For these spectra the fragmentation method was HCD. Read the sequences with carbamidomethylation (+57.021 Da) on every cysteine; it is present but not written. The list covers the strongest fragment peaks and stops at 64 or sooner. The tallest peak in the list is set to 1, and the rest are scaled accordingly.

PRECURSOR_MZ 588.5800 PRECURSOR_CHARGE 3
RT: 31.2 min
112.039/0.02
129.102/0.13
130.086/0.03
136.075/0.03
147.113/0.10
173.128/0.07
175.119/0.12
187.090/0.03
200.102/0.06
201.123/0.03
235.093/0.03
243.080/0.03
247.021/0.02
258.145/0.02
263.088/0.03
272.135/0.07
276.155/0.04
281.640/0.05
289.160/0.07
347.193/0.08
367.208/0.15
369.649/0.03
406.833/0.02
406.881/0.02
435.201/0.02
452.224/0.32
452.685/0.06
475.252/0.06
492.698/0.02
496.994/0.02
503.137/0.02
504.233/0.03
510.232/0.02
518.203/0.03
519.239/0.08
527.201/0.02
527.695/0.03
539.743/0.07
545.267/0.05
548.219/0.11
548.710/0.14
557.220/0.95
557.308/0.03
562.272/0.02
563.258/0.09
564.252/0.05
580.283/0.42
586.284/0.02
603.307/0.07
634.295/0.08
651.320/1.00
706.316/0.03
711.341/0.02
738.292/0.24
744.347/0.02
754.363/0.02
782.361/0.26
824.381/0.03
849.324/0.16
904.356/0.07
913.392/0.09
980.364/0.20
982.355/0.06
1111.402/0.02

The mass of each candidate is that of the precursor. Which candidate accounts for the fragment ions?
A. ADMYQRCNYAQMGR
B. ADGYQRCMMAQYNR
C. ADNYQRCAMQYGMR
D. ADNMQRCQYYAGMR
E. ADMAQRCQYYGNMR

Best fit: B

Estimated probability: 90%
Matched peaks: 175.119 (y1), 289.160 (y2), 452.224 (y3), 580.283 (y4), 651.320 (y5), 782.361 (y6), 913.392 (y7), 557.220 (b9(2+)), 738.292 (b12(2+)), 272.135 (y2-17), 435.201 (y3-17), 562.272 (y4-18), 563.258 (y4-17), 634.295 (y5-17), 200.102 (int(AQ)), 235.093 (int(MM-28)), 263.088 (int(MM)), 136.075 (imm(Y))